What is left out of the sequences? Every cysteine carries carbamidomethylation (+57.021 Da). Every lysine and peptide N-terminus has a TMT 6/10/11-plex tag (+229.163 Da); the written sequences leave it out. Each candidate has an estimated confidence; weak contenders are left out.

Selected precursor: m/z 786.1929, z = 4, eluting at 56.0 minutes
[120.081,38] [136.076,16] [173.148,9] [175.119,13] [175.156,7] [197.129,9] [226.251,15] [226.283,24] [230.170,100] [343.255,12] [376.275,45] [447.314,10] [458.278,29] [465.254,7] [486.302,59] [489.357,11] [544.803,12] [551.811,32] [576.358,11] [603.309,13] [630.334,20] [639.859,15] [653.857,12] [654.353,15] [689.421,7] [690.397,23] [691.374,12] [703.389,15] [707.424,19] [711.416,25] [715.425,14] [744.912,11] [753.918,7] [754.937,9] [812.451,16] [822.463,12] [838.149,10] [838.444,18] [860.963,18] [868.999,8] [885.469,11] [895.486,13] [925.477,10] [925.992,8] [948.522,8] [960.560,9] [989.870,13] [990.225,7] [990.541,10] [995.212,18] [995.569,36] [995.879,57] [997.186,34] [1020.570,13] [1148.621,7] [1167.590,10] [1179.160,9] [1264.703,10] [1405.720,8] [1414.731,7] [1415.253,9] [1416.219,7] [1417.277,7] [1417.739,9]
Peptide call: IDGDKDGFVTVDELKDW(diox)IK (90%)
Mods: dioxidation on W17; Chemical formula: C131[13C]16H233N27[15N]4O43; Monoisotopic mass: 3140.7417 Da; Precursor error: +0.3 ppm; Matched intensity: 48%; Species: Homo sapiens; Residues whose order the peaks leave open: G3-D4, K5-D6, G7-F8, V11-D12, L14-K15
Ion assignments: {"Imm-F": 120.081, "intact tag": 230.170, "b1": 343.255, "y1": 376.275, "b2": 458.278, "y2": 489.357, "b6 2+": 551.811, "b4": 630.334, "b8 2+": 653.857, "b8 2+ isotope": 654.353, "y3-H2O": 689.421, "y3-NH3": 690.397, "b9 2+": 703.389, "y3": 707.424, "y7 2+": 711.416, "b10-H2O 2+": 744.912, "b10 2+": 753.918, "b16 3+": 812.451, "y4": 822.463, "y15 3+": 838.149, "b12 2+": 860.963, "y10 2+": 868.999, "y17 3+": 895.486, "b13 2+": 925.477, "y13 2+": 1020.570}

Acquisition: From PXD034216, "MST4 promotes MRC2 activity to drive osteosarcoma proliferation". The analysed material came from Homo sapiens. Experimental condition: strain: SaOS-2; material: osteosarcoma cells; tmt mix: MST4 overexpression and empty vector control, three replicates each. Cleavage enzyme: trypsin. Instrument: Orbitrap Fusion, HCD.